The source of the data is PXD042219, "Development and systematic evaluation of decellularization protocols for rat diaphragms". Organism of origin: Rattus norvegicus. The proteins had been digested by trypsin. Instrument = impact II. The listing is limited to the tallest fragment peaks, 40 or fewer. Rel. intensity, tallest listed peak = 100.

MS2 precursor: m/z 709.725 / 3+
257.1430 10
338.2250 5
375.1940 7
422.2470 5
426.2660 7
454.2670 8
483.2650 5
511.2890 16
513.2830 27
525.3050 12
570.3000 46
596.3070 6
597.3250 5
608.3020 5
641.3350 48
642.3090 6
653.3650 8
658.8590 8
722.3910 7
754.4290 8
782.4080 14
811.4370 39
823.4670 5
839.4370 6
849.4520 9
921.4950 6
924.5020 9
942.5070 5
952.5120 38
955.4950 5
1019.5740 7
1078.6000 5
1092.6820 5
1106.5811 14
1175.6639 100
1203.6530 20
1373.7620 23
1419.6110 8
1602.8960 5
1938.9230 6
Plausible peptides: {"GLP(+15.99)GIAGALGEPGPLGIAGPP(+15.99)GAR": 0.70, "anything else": 0.30}
Neutral mass: 2126.153 Da
Marked peaks:
y5^2 257.1430
b5 454.2670
y11^2 511.2890
y5 513.2830
b6 525.3050
y6 570.3000
y7 641.3350
b8 653.3650
y8 754.4290
y9 811.4370
b10 823.4670
b11 952.5120
y12 1078.6000
b13 1106.5811
y13 1175.6639
b14 1203.6530
b16 1373.7620